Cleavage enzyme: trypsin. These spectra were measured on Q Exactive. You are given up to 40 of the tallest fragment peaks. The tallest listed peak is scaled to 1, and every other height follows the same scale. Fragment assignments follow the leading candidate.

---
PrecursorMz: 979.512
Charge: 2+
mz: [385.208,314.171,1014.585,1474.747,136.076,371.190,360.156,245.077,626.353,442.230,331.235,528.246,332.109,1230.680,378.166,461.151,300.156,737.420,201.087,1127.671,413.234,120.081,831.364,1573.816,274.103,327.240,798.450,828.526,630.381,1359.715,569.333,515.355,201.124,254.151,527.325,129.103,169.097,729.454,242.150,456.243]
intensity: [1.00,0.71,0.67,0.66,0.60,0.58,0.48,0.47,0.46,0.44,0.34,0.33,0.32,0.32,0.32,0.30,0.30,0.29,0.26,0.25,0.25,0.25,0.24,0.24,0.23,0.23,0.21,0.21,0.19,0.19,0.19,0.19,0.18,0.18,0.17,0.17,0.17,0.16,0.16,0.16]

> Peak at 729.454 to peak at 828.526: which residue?
A residue mass of 99.068, that of valine (V), matches the observed gap of 99.072.

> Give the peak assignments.
129.103: y(1)-H2O
201.087: internal EA
201.124: y(2)-NH3
245.077: internal DE
300.156: internal EAV
314.171: b(3)
331.235: y(3)
385.208: b(4)
515.355: y(5)
630.381: y(6)
729.454: y(7)
828.526: y(8)
831.364: b(8)
1014.585: y(10)
1127.671: y(11)
1230.680: y(12)
1359.715: y(13)
1474.747: y(14)
1573.816: y(15)

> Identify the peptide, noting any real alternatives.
{"AIEAVDECLGEVVDAILAK": "very high, 98%"}